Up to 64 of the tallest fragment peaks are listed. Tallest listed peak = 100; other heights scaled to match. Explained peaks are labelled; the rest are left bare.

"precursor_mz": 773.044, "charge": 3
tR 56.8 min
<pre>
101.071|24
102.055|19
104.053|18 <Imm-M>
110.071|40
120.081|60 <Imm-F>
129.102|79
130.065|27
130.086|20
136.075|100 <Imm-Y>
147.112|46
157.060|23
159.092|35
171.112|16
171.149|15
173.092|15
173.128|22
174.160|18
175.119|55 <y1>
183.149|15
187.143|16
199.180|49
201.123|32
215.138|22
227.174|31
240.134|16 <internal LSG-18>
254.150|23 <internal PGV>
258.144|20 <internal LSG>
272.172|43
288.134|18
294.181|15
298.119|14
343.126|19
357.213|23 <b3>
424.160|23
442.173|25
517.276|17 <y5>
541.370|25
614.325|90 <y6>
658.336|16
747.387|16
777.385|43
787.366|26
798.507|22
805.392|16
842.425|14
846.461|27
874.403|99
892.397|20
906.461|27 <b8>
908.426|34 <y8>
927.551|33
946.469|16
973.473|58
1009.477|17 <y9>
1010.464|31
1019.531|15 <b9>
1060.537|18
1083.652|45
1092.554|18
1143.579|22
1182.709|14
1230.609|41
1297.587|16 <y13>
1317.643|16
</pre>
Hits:
#1 KDLYAN(deam)TVLSGGSTM(ox)FPGVADR picked at isotope +1 (confidence 80%)
Neutral mass: 2316.110 Da (M+1 peak)

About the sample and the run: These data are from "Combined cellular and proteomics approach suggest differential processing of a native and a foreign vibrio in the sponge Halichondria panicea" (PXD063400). Conditions of this sample: organism: Halichondria panicea; material: dissociated sponge cells. Digestion enzyme: trypsin. These are HCD spectra acquired on Q Exactive Plus.